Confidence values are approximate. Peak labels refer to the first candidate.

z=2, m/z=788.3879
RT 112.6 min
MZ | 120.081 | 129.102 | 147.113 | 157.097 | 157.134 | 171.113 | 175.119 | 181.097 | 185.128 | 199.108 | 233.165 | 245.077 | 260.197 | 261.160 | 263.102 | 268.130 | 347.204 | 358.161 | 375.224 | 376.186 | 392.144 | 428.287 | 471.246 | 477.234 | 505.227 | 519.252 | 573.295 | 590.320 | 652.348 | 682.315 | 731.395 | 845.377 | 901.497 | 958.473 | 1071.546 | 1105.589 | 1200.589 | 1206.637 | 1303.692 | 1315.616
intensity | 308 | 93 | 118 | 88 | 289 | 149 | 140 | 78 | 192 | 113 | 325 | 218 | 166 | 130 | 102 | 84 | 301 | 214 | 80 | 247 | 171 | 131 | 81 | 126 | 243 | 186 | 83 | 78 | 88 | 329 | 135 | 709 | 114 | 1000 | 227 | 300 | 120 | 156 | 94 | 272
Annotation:
- 175.119: y1
- 347.204: y3
- 519.252: y5
- 682.315: y6
- 845.377: y7
- 1071.546: y9
- 1200.589: y10
- 1315.616: y11
- 261.160: b2
- 376.186: b3
- 505.227: b4
- 731.395: b6
- 233.165: a2
- 477.234: a4
- 245.077: internal DE
- 263.102: internal FD
- 358.161: internal DEI
- 392.144: internal FDE
- 471.246: internal DEII
- 120.081: imm. F
Potential peptides: {"LFDEIIYYGDTAR": 0.99}
Mods: none
Molecular formula: C73H106N16O23
Calculated monoisotopic mass: 1574.7617 Da
Error: -0.3 ppm
Intensity explained: 57%
Backbone bonds with an ion: 8 of 12
Protein match: Glutamate racemase (murI, A0AAI8QH38)
Taxon: Helicobacter cinaedi
Residues whose order the peaks leave open: L1-F2, G9-D10, T11-A12
Further peaks fit a co-eluting peptide: AISPTFGGINLEDIK, charge 2, m/z 787.93; its peaks: y1 147.113, b2 185.128, y2 260.197, y3 375.224, y8 901.497, y10 1105.589, y11 1206.637, y12 1303.692

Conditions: The origin of the sample is Helicobacter cinaedi CCUG 18818 = ATCC BAA-847. Recorded for this sample: strain: ATCC BAA-847. The proteins were cleaved with trypsin. MS/MS acquired on Q Exactive HF.